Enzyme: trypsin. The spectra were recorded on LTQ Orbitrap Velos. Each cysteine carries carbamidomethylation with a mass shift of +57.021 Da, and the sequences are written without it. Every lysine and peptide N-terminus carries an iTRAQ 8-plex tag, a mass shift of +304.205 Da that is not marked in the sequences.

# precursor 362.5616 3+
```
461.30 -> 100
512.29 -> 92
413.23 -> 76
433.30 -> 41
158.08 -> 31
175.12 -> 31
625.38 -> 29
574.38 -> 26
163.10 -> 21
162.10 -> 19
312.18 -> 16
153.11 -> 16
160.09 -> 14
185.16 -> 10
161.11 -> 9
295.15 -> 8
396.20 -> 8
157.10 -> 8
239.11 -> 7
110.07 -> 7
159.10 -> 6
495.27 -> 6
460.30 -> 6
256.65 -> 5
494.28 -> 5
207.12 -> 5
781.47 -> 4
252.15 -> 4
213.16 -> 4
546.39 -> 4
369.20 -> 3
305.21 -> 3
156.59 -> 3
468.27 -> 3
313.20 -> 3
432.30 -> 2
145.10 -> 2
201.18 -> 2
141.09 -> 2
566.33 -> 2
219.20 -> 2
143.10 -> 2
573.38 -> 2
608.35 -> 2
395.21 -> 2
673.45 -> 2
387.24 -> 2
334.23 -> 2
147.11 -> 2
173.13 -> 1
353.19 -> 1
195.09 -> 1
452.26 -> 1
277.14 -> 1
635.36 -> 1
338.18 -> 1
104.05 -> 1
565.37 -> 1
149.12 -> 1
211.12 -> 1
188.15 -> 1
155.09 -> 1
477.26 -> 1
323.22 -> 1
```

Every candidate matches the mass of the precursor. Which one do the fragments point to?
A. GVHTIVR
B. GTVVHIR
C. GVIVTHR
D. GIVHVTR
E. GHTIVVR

C
In terms of matched b and y ions, the counts are 4 for A, 1 for B, 12 for C, 4 for D and 1 for E.

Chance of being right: 99%
Fragment annotation:
y_1: 175.12
y_2: 312.18
y_2^2+: 156.59
y_3: 413.23
y_3^2+: 207.12
y_4: 512.29
y_4^2+: 256.65
y_5: 625.38
y_5^2+: 313.20
b_2: 461.30
b_3: 574.38
b_4: 673.45
y_2-NH3: 295.15
y_3-H2O: 395.21
y_3-NH3: 396.20
y_4-H2O: 494.28
y_4-NH3: 495.27
y_5-NH3: 608.35
a_1: 334.23
a_2: 433.30
a_3: 546.39
internal VI-CO: 185.16
internal TH-CO: 211.12
internal VI: 213.16
internal TH: 239.11
internal VTH: 338.18
immonium H: 110.07
tag ion: 305.21